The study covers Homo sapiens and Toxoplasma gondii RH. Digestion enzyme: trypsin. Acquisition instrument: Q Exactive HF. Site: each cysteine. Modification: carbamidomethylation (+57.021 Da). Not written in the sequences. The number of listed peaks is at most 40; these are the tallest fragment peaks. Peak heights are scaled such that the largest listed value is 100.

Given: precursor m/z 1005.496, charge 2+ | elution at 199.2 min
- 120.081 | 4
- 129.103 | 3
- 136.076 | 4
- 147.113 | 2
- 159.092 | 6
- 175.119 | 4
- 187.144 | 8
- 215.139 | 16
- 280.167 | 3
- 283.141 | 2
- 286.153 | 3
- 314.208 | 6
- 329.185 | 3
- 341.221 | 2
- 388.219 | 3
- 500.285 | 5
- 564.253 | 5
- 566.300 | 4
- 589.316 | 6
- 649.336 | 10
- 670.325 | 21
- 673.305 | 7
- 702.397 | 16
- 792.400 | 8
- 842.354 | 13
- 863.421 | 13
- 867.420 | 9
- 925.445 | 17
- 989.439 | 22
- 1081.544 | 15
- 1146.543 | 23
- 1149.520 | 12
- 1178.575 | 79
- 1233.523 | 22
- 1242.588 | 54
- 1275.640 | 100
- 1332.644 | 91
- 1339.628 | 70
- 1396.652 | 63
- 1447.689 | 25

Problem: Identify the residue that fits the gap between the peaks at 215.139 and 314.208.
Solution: The gap amounts to 99.069; the matching residue is valine (V) at residue mass 99.068.

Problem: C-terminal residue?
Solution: Lysine, symbol K.

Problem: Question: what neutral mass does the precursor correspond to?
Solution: A neutral mass of 2008.977 Da follows from (m/z − 1.00728) × 2.

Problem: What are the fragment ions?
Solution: {"y1 +K": 147.113, "y5": 566.300, "y8 +FEM(+15.99)": 989.439, "y11 +PGV": 1242.588, "y12 +P": 1339.628, "y12++": 670.325, "y13 +G": 1396.652, "b2 +TL": 215.139, "b3 +V": 314.208, "b4 +W": 500.285, "y1-H2O": 129.103, "y8-CH4SO": 925.445, "y10-H2O++": 564.253, "y12-CH4SO": 1275.640, "a2": 187.144, "immonium F": 120.081, "immonium W": 159.092}

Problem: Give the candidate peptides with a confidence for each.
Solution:
1) TLVWNGPPGVFEM(+15.99)SNFAK (confidence 0.99)

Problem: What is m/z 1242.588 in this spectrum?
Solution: The ion y11 accounts for m/z 1242.588: the last 11 residues (PGVFEMSNFAK), charge 1+.